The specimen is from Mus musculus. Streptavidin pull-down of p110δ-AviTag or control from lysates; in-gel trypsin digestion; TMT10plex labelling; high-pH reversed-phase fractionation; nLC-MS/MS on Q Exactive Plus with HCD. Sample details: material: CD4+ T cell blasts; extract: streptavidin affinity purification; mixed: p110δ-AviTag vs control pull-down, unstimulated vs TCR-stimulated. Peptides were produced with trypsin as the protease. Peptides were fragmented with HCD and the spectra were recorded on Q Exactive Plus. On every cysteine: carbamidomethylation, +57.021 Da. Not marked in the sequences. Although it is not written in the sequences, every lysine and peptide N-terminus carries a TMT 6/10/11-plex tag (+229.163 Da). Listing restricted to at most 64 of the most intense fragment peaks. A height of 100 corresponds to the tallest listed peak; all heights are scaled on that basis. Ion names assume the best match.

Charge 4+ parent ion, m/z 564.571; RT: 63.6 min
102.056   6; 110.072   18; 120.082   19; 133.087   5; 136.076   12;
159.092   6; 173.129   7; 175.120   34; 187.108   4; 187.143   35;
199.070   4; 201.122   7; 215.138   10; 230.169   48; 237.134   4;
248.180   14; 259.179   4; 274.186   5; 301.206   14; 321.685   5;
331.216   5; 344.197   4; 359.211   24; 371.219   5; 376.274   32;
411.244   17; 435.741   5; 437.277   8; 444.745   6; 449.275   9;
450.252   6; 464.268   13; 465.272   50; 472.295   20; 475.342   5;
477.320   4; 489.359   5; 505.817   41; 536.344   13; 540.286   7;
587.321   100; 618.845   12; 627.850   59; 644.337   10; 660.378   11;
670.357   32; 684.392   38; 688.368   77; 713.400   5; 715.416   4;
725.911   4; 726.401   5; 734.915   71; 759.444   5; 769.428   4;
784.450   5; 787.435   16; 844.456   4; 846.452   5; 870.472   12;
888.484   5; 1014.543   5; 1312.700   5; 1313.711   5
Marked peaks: 102.056: imm(E) | 110.072: imm(H) | 173.129: int(TV-CO) | 175.120: y1 | 187.143: int(TL-CO) | 201.122: int(TV) | 215.138: int(TL) | 230.169: intact tag | 237.134: int(HV) | 274.186: y2 | 331.216: a1 | 359.211: b1 | 411.244: y3 | 449.275: y5++ | 472.295: b2 | 505.817: y6++ | 540.286: y4 | 587.321: b3 | 618.845: y8-H2O++ | 627.850: y8++ | 660.378: a4 | 670.357: b4-H2O | 684.392: y9++ | 688.368: b4 | 715.416: int(EDIK) | 725.911: y10-H2O++ | 726.401: y10-NH3++ | 734.915: y10++ | 759.444: a5 | 769.428: b5-H2O | 784.450: y11++ | 787.435: b5 | 870.472: b6-H2O | 888.484: b6
Possible peptides:
#1 ELDTVTLEDIKEHVR	99%
Mods: only the fixed ones
Molecular formula: C93[13C]8H169N23[15N]2O32
Calculated mass: 2254.2575 Da
Explained intensity: 73%
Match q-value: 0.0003
Organism: Mus musculus
Precursor neutral mass: 2254.255 Da